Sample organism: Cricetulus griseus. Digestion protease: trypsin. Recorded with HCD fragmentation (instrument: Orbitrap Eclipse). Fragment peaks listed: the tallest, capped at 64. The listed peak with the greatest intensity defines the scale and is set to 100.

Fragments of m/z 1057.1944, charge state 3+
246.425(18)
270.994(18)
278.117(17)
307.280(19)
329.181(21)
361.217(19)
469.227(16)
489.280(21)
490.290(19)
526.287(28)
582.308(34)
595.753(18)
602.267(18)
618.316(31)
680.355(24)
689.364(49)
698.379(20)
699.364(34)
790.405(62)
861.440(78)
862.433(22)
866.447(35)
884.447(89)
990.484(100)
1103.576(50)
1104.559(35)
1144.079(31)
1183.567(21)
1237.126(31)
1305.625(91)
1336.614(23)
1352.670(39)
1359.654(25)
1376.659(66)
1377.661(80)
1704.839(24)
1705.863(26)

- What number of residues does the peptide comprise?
  It has 29 residues.

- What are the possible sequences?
  ESPLVTAWPEELISQLASDIEATAEQSVR
Assignment confidence: firm
Lower-ranked matches: none

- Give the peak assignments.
  - 329.181: internal-ISQ
- 361.217: y3
- 469.227: internal-PEEL
- 489.280: y4
- 526.287: b5
- 618.316: y5
- 680.355: b7-H2O
- 689.364: y6
- 698.379: b7
- 790.405: y7
- 861.440: y8
- 866.447: b8-H2O
- 884.447: b8
- 990.484: y9
- 1103.576: y10
- 1305.625: y12
- 1352.670: b12
- 1359.654: y13-NH3
- 1376.659: y13
- 1377.661: y13 isotope
- 1704.839: y16

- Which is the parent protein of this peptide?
  GDH/6PGL endoplasmic bifunctional protein (H6pd, A0A9J7JB88), residues 558 to 586; number of other genes with the same peptide: 2.

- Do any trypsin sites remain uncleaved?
  The peptide contains none.

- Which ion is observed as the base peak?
  The ion at m/z 990.484 is y9, corresponding to the last 9 residues (EATAEQSVR), charge 1+.